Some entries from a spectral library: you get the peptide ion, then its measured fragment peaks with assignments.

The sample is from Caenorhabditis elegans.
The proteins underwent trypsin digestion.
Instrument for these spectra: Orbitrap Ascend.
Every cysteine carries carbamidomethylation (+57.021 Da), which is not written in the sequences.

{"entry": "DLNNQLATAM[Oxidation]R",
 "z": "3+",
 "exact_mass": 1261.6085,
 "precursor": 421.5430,
 "mass": [87.0555, 88.0398, 101.0714, 129.1022, 141.1029, 145.0977, 147.1127, 175.1189, 183.1127, 184.0724, 201.1232, 212.0666, 226.0829, 228.1346, 229.0933, 229.1180, 241.1304, 243.1080, 246.1205, 247.6238, 258.1566, 288.2036, 322.1544, 323.0986, 327.1668, 329.1929, 340.1248, 343.1602, 356.1926, 357.1517, 391.1634, 393.1910, 408.1882, 412.1837, 425.2159, 430.2406, 436.1839, 440.1778, 456.7219, 457.2026, 470.2364, 474.2274, 481.2054, 483.2666, 491.7254, 494.2390, 500.2387, 501.2778, 511.7869, 547.2656, 551.2076, 565.2762, 567.8038, 568.2365, 575.8154, 585.2630, 596.3542, 614.3619, 660.3511, 664.2927, 678.3598, 681.3201, 698.3464, 806.4200],
 "intensity": [34, 33, 43, 75, 38, 48, 30, 163, 90, 33, 999, 89, 41, 33, 125, 137, 46, 56, 54, 54, 53, 35, 98, 66, 42, 148, 92, 82, 34, 171, 30, 246, 55, 29, 36, 668, 37, 74, 31, 155, 63, 164, 49, 123, 40, 807, 38, 686, 103, 262, 110, 739, 31, 200, 87, 459, 69, 137, 122, 55, 142, 65, 110, 40],
 "annotation": ["Imm-N", "a1", "Imm-Q", "", "", "", "", "y1", "", "", "a2", "", "", "LN internal", "NN internal", "b2", "", "NQ internal", "", "y4++", "y2-CH4SO", "", "y2", "", "", "y3-CH4SO", "", "b3", "NQL internal", "NNQ internal", "ATAM[Oxidation] internal", "y3", "", "", "", "y4-CH4SO", "", "b4-NH3", "", "b4", "LNNQ internal", "", "", "", "", "y4", "", "y5-CH4SO", "", "y5-H2O", "", "y5", "", "b5-NH3", "", "b5", "", "y6-CH4SO", "y6-H2O", "", "y6", "b6-NH3", "b6", "y7"]}
ID confidence: 0.99

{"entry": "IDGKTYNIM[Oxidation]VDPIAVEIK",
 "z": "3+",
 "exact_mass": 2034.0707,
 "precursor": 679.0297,
 "mass": [129.1022, 136.0755, 143.4764, 147.1127, 180.1018, 183.1127, 183.1491, 186.1239, 201.1233, 211.1440, 219.1159, 229.1183, 247.1107, 260.1968, 261.1265, 282.1814, 362.1374, 371.2291, 381.2490, 385.2442, 389.2397, 397.2062, 439.2428, 453.2397, 488.3077, 494.7584, 496.2760, 510.2926, 515.2817, 518.2446, 526.7572, 559.3449, 566.3118, 622.3539, 623.3770, 625.3204, 633.8049, 657.6980, 660.3364, 672.4273, 673.3591, 757.3536, 769.4814, 774.3810, 775.3628, 792.3882, 824.3975, 871.9858, 875.4265, 884.5081, 887.4614, 888.4509, 903.9866, 905.4739, 939.4224, 961.5002, 983.5746, 1038.4899, 1052.5072, 1067.6169, 1098.5760, 1130.6128, 1153.5176, 1266.6053],
 "intensity": [120, 47, 52, 78, 82, 100, 88, 59, 118, 45, 57, 192, 55, 114, 44, 67, 104, 65, 47, 235, 91, 45, 91, 101, 89, 68, 45, 104, 42, 62, 152, 222, 41, 57, 51, 54, 108, 126, 41, 75, 45, 42, 999, 44, 82, 374, 59, 42, 42, 503, 42, 58, 185, 339, 79, 250, 545, 109, 114, 42, 96, 177, 84, 83],
 "annotation": ["y1-H2O", "Imm-Y", "", "y1", "", "", "PI-CO internal", "GK internal", "a2", "PI internal", "M[Oxidation]V-CO internal", "b2", "M[Oxidation]V internal", "y2", "IM[Oxidation] internal", "PIA internal", "M[Oxidation]VD internal", "y3-H2O", "PIAV internal", "y7++", "y3", "b4-NH3", "", "b8++", "y4", "", "", "PIAVE internal", "b5", "b9-NH3++", "b9++", "y5", "", "y11++", "PIAVEI internal", "", "b11++", "precursor-CH4SO+++", "b6-H2O", "y6", "precursor-NH3+++", "", "y7", "", "b7-NH3", "b7", "", "y16-CH4SO++", "", "y8", "b8-H2O", "b16++", "y16++", "b8", "", "y17++", "y9", "", "b9", "", "", "y10", "", "b11"]}
ID confidence: 0.99

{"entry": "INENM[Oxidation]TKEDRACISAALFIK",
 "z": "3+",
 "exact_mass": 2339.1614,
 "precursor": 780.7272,
 "mass": [120.0807, 120.5619, 120.5655, 120.5697, 120.5748, 129.1020, 130.0860, 136.0757, 143.1181, 143.4783, 147.1126, 171.1129, 175.1191, 178.0537, 201.1234, 211.1081, 228.1347, 244.0927, 260.1974, 261.1594, 407.2660, 574.2952, 625.3583, 653.3267, 662.0067, 682.8706, 705.0171, 721.6997, 743.0320, 746.6841, 747.3954, 754.0538, 759.3953, 761.8951, 769.3788, 771.4152, 774.7262, 775.0591, 776.1752, 811.9338, 816.3743, 861.9662, 896.9199, 903.9809, 910.9196, 935.4545, 943.7665, 960.5011, 967.4566, 992.5021, 1008.9921, 1009.4971, 1025.0229, 1025.5214, 1040.9918, 1048.5146, 1057.0239, 1082.5498, 1097.5435, 1104.4993, 1114.0424, 1114.5439, 1120.0308, 1290.6525],
 "intensity": [399, 100, 94, 410, 162, 400, 335, 123, 100, 273, 490, 125, 210, 109, 132, 123, 173, 99, 232, 89, 160, 159, 184, 157, 175, 209, 248, 152, 504, 108, 114, 141, 999, 91, 98, 175, 116, 389, 158, 99, 105, 155, 122, 99, 440, 101, 117, 90, 383, 237, 100, 165, 138, 201, 258, 104, 198, 91, 160, 104, 109, 229, 132, 96],
 "annotation": ["Imm-F", "", "", "", "", "y1-H2O", "y1-NH3", "", "", "", "y1", "", "", "", "", "b2-NH3", "b2", "", "y2", "", "y3", "", "y11++", "", "y17+++", "y12++", "y18+++", "", "y19+++", "", "y13++", "", "precursor-CH4SO+++", "", "", "", "precursor-H2O+++", "precursor-NH3+++", "", "", "", "y15++", "", "", "b16++", "", "", "y17-CH4SO++", "b17++", "y17++", "", "", "y18-CH4SO++", "y18-CH4SO++ isotope", "b18++", "y18-NH3++", "y18++", "", "b19++", "", "y19++", "y19++ isotope", "", ""]}
ID confidence: 0.99

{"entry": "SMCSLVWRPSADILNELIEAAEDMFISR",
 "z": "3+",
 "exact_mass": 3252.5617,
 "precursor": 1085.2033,
 "mass": [110.1595, 120.5639, 120.5688, 120.5734, 120.5826, 120.5904, 141.6464, 143.4769, 143.4882, 151.1582, 243.1339, 262.1513, 293.0301, 357.1775, 375.2347, 403.4048, 522.3044, 561.2119, 579.2288, 653.3439, 678.2949, 688.0578, 768.3678, 808.8974, 812.3994, 813.4102, 840.4047, 897.4107, 921.9297, 930.4396, 953.4947, 968.4494, 978.4717, 980.8174, 981.5070, 986.9856, 996.5103, 1000.4995, 1020.4762, 1039.4846, 1043.5228, 1079.5291, 1088.0205, 1108.0494, 1108.5522, 1144.0619, 1150.5181, 1168.5297, 1179.0868, 1182.5885, 1196.1083, 1220.6235, 1275.5811, 1281.6163, 1288.6425, 1338.6775, 1390.6255, 1394.6969, 1438.2415, 1503.7091, 1523.7268, 1616.7928, 1637.7892, 1639.8202],
 "intensity": [52, 175, 351, 128, 56, 60, 54, 375, 61, 53, 55, 288, 53, 83, 165, 59, 135, 71, 81, 221, 99, 60, 299, 125, 64, 70, 66, 431, 95, 463, 70, 865, 156, 69, 88, 255, 100, 68, 306, 724, 121, 82, 73, 102, 152, 95, 106, 999, 65, 103, 72, 66, 65, 720, 105, 115, 106, 240, 79, 169, 77, 147, 65, 80],
 "annotation": ["", "", "", "", "", "", "", "", "", "", "EL internal", "y2", "", "LNE internal", "y3", "", "y4", "b5-H2O", "b5", "y5", "b6", "", "y6", "b14++", "", "", "", "y7", "b16-NH3++", "b16++", "", "y8", "b17-NH3++", "", "", "b17++", "", "", "b8", "y9", "b18++", "precursor-NH3+++", "", "b19++", "y20-H2O++", "", "y10-H2O", "y10", "b21++", "", "", "", "", "y11", "y22++", "", "b12", "y12", "y25++", "b13", "y13", "b14", "y14", ""]}
ID confidence: 0.90